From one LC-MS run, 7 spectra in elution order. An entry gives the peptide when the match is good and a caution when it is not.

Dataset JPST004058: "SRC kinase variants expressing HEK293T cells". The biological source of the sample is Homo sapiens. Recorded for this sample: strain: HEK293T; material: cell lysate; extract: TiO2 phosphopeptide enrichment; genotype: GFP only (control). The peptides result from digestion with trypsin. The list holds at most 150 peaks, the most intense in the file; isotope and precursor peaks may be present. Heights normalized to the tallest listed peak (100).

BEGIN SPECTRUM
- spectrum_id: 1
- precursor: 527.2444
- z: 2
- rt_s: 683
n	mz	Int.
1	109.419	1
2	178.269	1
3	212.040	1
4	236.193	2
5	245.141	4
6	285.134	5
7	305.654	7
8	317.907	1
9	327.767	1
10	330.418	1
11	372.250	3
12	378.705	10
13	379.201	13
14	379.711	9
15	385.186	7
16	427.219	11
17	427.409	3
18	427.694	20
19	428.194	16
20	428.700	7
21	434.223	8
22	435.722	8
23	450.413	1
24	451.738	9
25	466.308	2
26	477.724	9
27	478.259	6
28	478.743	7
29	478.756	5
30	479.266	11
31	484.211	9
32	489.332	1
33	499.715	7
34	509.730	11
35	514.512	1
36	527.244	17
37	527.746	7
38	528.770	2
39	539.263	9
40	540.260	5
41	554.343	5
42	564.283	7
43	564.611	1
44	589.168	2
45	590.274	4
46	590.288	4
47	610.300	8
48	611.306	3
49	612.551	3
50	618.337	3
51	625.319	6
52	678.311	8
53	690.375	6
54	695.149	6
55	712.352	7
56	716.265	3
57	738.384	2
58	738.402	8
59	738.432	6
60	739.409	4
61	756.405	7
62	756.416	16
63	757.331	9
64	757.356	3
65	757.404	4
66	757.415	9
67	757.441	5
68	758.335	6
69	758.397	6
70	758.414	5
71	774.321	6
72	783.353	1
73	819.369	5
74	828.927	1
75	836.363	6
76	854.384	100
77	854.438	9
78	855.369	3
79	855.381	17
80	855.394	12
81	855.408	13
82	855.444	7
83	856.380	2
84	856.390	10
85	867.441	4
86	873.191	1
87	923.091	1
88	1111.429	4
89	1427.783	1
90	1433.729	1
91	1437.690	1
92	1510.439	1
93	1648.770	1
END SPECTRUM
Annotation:
m/z 539.263: y4
m/z 757.331: y6
m/z 854.384: y7
m/z 427.694: y7²⁺
m/z 756.405: y7-H3PO4
m/z 836.363: y7-H2O
m/z 378.705: y7-H3PO4²⁺
m/z 478.259: parent-H3PO4²⁺
m/z 527.244: parent²⁺
m/z 428.194: y7²⁺ isotope
m/z 428.700: y7²⁺ 2nd isotope
m/z 527.746: parent²⁺ isotope
m/z 855.381: y7 isotope
ID: AQPSMS(+79.97)PKK
Chance of being right: 90%
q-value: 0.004; Neutral mass: 1052.474 Da

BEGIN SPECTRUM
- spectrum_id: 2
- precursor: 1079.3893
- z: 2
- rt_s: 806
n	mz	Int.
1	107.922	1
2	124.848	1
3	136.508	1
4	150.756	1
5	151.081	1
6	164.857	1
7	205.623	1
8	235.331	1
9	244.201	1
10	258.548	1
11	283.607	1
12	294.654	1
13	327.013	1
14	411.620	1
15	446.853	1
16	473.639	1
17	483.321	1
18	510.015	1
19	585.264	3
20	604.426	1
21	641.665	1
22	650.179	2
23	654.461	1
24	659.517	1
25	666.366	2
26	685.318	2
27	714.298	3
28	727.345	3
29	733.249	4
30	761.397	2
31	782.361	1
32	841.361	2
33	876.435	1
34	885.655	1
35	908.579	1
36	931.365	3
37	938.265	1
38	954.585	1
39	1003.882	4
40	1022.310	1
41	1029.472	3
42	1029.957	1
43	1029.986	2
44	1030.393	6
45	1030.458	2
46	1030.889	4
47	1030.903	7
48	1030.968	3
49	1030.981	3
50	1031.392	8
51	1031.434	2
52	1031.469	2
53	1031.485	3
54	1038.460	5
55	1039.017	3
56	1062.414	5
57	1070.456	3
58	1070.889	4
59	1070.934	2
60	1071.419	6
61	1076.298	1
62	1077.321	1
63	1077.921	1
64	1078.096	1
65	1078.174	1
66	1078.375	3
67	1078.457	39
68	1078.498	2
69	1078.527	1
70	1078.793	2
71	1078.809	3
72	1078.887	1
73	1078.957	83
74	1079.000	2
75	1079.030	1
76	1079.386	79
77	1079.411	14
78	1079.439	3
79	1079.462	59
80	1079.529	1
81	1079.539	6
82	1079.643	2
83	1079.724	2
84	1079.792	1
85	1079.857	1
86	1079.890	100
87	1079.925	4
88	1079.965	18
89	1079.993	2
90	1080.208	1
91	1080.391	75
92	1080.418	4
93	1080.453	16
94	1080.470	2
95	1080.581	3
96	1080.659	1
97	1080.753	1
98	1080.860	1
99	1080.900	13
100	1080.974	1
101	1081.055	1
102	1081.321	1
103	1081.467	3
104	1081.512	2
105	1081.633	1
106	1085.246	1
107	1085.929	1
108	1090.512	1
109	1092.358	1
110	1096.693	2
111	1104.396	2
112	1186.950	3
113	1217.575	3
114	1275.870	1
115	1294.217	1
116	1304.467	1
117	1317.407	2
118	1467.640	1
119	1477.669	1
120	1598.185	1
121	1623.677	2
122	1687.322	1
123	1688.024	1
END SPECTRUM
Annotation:
m/z 841.361: y7
m/z 1317.407: b11
m/z 1104.396: b10-H3PO4
m/z 1030.393: parent-H3PO4²⁺
m/z 1070.889: parent-NH3²⁺
m/z 1079.386: parent²⁺
m/z 1030.889: parent-H3PO4²⁺ isotope
m/z 1030.903: parent-H3PO4²⁺ isotope
ID: HIVS(+79.97)NDSSDS(+79.97)DDESHEPK
Chance of being right: 25%
Next best: HIVS(+79.97)NDS(+79.97)SDSDDESHEPK (prob. 10%); HIVSNDS(+79.97)SDS(+79.97)DDESHEPK (prob. 5%); HIVSNDSS(+79.97)DS(+79.97)DDESHEPK (prob. 5%)
Neutral mass: 2156.764 Da

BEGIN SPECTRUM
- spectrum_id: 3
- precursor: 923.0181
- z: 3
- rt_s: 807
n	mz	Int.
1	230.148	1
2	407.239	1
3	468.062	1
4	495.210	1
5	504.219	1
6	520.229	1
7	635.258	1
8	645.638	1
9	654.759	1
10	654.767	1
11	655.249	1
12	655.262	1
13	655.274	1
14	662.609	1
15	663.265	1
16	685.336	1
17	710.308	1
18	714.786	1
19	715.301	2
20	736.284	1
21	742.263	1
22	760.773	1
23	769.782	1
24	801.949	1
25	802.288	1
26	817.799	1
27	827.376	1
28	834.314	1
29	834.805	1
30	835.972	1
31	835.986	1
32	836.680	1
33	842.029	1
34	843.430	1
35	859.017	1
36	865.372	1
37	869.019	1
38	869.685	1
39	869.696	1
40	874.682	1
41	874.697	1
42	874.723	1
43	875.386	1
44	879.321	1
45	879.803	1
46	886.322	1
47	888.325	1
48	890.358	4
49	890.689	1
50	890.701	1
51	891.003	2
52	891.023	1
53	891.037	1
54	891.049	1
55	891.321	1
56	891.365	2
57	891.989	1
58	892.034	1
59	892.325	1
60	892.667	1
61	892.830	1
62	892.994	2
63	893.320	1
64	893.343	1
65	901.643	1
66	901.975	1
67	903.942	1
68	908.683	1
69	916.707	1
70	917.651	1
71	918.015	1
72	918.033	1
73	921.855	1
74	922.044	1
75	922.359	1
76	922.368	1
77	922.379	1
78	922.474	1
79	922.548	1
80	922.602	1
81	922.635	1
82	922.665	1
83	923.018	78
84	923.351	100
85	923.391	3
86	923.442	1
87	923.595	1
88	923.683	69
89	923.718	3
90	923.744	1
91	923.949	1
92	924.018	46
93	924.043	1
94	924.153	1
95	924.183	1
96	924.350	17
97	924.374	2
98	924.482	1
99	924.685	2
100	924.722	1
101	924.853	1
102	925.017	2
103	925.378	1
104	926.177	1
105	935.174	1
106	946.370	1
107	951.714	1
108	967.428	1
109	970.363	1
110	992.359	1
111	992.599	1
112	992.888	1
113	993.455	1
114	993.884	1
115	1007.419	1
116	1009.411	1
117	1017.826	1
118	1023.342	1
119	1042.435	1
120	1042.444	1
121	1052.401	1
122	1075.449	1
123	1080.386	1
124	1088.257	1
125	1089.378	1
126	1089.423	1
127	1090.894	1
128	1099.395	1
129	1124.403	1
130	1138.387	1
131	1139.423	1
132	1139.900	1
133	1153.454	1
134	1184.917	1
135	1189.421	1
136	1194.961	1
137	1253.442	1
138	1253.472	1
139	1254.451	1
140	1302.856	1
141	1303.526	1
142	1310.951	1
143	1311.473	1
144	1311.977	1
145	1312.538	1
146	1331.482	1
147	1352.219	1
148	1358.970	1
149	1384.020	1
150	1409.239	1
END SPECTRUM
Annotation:
m/z 520.229: y4
m/z 635.258: y5
m/z 879.321: y7
m/z 1007.419: y8
m/z 504.219: y8²⁺
m/z 654.759: y11²⁺
m/z 769.782: y13²⁺
m/z 834.314: y14²⁺
m/z 1138.387: y19²⁺
m/z 1124.403: b19²⁺
m/z 1253.442: b21²⁺
m/z 1310.951: b22²⁺
m/z 495.210: y8-H2O²⁺
m/z 760.773: y13-H2O²⁺
m/z 1089.378: y19-H3PO4²⁺
m/z 1153.454: y20-H3PO4²⁺
m/z 1253.472: y22-H3PO4²⁺
m/z 890.358: parent-H3PO4³⁺
m/z 923.018: parent³⁺
m/z 1384.020: parent²⁺
m/z 655.262: y11²⁺ isotope
m/z 890.689: parent-H3PO4³⁺ isotope
m/z 891.023: parent-H3PO4³⁺ 2nd isotope
m/z 923.351: parent³⁺ isotope
ID: YVTKPNS(+79.97)DDEDDGDEKEDDEEDK
Chance of being right: 85%
Next best: Y(+79.97)VTKPNSDDEDDGDEKEDDEEDK (prob. 5%); YVT(+79.97)KPNSDDEDDGDEKEDDEEDK (prob. 5%)
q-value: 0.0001; Neutral mass: 2766.032 Da

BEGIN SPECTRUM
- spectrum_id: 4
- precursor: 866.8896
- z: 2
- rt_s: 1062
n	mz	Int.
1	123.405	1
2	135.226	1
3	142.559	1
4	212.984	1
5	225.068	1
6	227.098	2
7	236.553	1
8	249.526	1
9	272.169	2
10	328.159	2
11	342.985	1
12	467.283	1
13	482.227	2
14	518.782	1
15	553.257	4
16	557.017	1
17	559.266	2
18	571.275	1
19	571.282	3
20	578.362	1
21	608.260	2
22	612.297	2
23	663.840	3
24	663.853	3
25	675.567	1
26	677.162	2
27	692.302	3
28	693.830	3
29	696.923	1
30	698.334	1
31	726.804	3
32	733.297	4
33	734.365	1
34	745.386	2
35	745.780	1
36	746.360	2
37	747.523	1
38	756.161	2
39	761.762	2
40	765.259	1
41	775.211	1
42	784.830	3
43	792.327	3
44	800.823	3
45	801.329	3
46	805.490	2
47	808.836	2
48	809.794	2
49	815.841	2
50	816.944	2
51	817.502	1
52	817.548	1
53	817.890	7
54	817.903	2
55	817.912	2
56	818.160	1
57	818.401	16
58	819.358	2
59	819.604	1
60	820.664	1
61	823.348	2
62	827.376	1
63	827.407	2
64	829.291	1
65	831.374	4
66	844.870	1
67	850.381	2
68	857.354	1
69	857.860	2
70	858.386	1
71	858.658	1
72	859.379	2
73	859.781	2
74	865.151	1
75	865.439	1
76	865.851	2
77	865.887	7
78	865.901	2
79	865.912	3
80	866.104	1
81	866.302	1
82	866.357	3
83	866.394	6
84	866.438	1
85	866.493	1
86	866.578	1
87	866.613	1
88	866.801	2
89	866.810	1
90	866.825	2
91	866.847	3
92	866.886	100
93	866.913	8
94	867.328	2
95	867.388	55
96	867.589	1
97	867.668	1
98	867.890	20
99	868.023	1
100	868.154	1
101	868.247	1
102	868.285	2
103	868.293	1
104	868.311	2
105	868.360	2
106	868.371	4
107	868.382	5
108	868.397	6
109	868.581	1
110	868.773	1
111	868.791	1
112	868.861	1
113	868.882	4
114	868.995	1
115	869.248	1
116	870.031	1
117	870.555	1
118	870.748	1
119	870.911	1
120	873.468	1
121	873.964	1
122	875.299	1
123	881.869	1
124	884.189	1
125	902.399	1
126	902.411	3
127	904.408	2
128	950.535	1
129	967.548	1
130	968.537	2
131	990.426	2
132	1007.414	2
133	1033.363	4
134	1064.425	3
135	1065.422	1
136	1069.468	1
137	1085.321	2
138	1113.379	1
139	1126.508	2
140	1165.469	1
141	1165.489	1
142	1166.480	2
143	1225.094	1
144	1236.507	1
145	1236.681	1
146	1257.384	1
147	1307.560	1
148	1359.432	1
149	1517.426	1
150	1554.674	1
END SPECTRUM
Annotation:
m/z 272.169: y2
m/z 902.411: y8
m/z 693.830: y13²⁺
m/z 831.374: b9
m/z 1126.508: b12
m/z 612.297: b13²⁺
m/z 817.903: parent-H3PO4²⁺
m/z 858.386: parent-NH3²⁺
m/z 866.886: parent²⁺
m/z 867.388: parent²⁺ isotope
m/z 867.890: parent²⁺ 2nd isotope
ID: SGSDAGEARPPTPAS(+79.97)PR
Chance of being right: 90%
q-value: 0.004; Neutral mass: 1731.765 Da

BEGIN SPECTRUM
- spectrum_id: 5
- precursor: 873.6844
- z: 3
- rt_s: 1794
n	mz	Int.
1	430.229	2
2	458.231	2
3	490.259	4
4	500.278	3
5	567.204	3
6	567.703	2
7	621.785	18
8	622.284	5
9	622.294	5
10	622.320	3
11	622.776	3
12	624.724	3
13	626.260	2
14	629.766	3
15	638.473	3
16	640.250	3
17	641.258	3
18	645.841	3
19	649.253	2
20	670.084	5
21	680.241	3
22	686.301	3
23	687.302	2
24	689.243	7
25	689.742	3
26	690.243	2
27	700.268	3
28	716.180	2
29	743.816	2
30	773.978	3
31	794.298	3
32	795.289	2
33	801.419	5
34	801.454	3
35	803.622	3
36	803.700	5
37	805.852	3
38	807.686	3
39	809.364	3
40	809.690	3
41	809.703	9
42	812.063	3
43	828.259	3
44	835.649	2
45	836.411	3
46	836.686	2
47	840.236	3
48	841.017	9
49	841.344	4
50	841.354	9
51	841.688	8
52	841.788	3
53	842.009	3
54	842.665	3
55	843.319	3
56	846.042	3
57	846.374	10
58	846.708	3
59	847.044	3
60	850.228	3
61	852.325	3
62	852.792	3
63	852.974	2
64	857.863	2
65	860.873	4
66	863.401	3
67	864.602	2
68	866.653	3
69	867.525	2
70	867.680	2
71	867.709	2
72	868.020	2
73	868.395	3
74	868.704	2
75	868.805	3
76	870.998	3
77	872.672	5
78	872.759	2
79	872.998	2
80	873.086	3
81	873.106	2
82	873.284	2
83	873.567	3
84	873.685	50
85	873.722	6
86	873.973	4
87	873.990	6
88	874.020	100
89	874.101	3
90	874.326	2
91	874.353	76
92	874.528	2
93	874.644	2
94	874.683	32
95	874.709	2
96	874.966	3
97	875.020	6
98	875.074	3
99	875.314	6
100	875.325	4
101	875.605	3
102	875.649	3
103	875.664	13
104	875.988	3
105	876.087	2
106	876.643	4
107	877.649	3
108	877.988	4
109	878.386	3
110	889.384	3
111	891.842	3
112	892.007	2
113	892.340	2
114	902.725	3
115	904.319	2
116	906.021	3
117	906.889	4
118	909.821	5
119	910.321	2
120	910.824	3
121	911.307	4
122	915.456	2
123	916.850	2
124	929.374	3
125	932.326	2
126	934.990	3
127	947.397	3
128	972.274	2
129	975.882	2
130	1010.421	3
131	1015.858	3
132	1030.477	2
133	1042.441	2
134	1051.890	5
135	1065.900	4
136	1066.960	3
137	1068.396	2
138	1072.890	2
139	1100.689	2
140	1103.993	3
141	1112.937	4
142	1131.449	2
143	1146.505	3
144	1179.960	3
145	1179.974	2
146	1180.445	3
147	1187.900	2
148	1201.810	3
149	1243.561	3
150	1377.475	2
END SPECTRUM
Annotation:
m/z 490.259: y4
m/z 801.419: y7
m/z 915.456: y8
m/z 458.231: y8²⁺
m/z 1030.477: y9
m/z 621.785: y11²⁺
m/z 686.301: y12²⁺
m/z 743.816: y13²⁺
m/z 891.842: y15²⁺
m/z 567.204: b8²⁺
m/z 624.724: b9²⁺
m/z 1377.475: b10
m/z 689.243: b10²⁺
m/z 795.289: b12²⁺
m/z 852.792: b13²⁺
m/z 909.821: b14²⁺
m/z 1015.858: b16²⁺
m/z 640.250: b10-H3PO4²⁺
m/z 680.241: b10-H2O²⁺
m/z 1112.937: b18-H2O²⁺
m/z 841.017: parent-H3PO4³⁺
m/z 867.680: parent-H2O³⁺
m/z 873.685: parent³⁺
m/z 567.703: b8²⁺ isotope
m/z 622.284: y11²⁺ isotope
m/z 689.742: b10²⁺ isotope
m/z 690.243: b10²⁺ 2nd isotope
m/z 841.344: parent-H3PO4³⁺ isotope
m/z 841.354: parent-H3PO4³⁺ isotope
m/z 841.688: parent-H3PO4³⁺ 2nd isotope
m/z 868.020: parent-H2O³⁺ isotope
m/z 892.340: y15²⁺ isotope
m/z 910.321: b14²⁺ isotope
m/z 910.824: b14²⁺ 2nd isotope
ID: KQHYLS(+79.97)S(+79.97)EDEPDDNPDVLDSR
Chance of being right: 35%
Next best: KQHY(+79.97)LS(+79.97)SEDEPDDNPDVLDSR (prob. 30%); KQHY(+79.97)LSS(+79.97)EDEPDDNPDVLDSR (prob. 25%)
Neutral mass: 2618.031 Da

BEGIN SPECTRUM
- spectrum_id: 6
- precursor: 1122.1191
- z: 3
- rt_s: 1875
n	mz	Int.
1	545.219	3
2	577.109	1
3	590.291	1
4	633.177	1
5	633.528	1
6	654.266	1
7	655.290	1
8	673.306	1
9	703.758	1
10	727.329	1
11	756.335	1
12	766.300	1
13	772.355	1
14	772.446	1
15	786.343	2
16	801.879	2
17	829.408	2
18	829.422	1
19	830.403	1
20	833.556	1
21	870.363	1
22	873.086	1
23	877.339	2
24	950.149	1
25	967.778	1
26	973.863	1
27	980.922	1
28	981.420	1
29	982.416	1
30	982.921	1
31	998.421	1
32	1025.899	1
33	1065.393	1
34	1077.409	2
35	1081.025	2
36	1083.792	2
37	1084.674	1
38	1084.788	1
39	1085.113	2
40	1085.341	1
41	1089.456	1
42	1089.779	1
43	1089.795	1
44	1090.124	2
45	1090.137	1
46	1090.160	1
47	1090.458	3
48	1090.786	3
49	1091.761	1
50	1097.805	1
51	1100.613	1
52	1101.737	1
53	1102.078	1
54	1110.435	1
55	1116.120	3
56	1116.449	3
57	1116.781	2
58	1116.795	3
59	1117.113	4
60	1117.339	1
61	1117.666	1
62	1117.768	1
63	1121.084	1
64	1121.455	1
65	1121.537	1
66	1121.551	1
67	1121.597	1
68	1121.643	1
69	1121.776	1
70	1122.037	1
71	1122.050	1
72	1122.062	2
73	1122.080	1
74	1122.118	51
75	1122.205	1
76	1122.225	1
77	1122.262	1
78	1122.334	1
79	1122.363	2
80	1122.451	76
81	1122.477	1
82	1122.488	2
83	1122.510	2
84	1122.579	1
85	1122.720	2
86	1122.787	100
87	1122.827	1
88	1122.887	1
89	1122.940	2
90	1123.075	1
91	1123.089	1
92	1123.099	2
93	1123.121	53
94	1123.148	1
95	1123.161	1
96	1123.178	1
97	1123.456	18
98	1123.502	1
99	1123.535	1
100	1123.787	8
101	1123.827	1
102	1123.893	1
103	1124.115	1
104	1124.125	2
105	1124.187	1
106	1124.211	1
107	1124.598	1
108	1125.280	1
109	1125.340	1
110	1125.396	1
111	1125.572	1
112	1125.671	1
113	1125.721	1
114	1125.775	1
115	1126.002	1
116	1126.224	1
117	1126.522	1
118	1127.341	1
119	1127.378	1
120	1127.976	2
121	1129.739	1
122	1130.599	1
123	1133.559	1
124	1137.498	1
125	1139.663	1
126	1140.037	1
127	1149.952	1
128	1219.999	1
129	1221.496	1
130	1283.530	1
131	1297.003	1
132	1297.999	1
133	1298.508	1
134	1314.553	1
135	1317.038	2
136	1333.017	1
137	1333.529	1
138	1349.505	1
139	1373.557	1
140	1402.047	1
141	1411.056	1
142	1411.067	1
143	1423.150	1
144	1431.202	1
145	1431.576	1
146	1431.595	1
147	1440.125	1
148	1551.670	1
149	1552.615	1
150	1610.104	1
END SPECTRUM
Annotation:
m/z 829.408: y7
m/z 1025.899: y17²⁺
m/z 1297.003: y21²⁺
m/z 545.219: b5
m/z 772.355: b8
m/z 1314.553: b12
m/z 654.266: y11-H3PO4²⁺
m/z 973.863: y16-NH3²⁺
m/z 1149.952: y19-H2O²⁺
m/z 1283.530: y22-H3PO4²⁺
m/z 1373.557: y23-NH3²⁺
m/z 1402.047: y24-NH3²⁺
m/z 1551.670: b15-H2O
m/z 1089.456: parent-H3PO4³⁺
m/z 1116.120: parent-H2O³⁺
m/z 1122.118: parent³⁺
m/z 577.109: internal NS(+79.97)QS(+79.97)
m/z 1089.795: parent-H3PO4³⁺ isotope
m/z 1090.124: parent-H3PO4³⁺ 2nd isotope
m/z 1090.137: parent-H3PO4³⁺ 2nd isotope
m/z 1090.458: parent-H3PO4³⁺ 3rd isotope
m/z 1116.449: parent-H2O³⁺ isotope
m/z 1116.781: parent-H2O³⁺ 2nd isotope
m/z 1117.113: parent-H2O³⁺ 3rd isotope
ID: EGETQGVAFEHESPADFQNS(+79.97)QS(+79.97)PVQDQDK
Chance of being right: 45%
Next best: EGETQGVAFEHES(+79.97)PADFQNSQS(+79.97)PVQDQDK (prob. 10%)
Neutral mass: 3363.335 Da

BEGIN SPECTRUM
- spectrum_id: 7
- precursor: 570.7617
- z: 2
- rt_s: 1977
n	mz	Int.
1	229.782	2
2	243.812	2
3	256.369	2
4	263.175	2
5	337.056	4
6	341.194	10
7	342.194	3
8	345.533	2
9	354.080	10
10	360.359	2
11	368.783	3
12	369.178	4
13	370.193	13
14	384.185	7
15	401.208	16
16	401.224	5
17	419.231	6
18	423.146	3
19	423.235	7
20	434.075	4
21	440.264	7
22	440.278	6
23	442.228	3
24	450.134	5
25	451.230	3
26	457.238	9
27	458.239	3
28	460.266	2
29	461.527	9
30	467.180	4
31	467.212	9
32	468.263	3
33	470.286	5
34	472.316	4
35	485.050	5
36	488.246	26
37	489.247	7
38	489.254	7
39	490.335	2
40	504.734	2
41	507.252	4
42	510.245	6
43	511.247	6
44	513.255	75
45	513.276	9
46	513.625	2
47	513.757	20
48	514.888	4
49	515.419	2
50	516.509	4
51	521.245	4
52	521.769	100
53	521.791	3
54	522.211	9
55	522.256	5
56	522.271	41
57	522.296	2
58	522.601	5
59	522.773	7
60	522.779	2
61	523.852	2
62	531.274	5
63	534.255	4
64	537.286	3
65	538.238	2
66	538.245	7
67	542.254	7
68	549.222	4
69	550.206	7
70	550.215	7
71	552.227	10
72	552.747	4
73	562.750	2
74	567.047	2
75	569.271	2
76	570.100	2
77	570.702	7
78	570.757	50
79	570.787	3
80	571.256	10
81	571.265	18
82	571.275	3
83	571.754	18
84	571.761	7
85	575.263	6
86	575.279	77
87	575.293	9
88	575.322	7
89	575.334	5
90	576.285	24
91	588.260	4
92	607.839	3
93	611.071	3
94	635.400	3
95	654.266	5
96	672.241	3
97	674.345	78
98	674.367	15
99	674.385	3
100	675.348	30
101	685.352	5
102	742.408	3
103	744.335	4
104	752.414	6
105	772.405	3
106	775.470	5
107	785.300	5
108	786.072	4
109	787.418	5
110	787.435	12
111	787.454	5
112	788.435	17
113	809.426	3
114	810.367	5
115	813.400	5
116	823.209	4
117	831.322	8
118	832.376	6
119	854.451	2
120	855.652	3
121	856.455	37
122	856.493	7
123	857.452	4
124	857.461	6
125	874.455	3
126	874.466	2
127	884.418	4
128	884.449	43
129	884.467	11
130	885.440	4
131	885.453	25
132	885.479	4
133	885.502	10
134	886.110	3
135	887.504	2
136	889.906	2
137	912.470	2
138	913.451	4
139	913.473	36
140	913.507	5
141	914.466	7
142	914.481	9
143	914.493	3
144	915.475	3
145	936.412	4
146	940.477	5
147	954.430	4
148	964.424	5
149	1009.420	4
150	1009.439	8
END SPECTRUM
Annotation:
m/z 401.208: y3
m/z 488.246: y4
m/z 575.279: y5
m/z 674.345: y6
m/z 787.435: y7
m/z 954.430: y8
m/z 354.080: b2
m/z 384.185: y3-NH3
m/z 856.455: y8-H3PO4
m/z 936.412: y8-H2O
m/z 468.263: b4-H3PO4
m/z 521.769: parent-H3PO4²⁺
m/z 570.757: parent²⁺
m/z 489.247: y4 isotope
m/z 489.254: y4 isotope
m/z 571.256: parent²⁺ isotope
m/z 675.348: y6 isotope
m/z 857.452: y8-H3PO4 isotope
m/z 857.461: y8-H3PO4 isotope
ID: WS(+79.97)IVSSPER
Chance of being right: 99%
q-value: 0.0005; Neutral mass: 1139.509 Da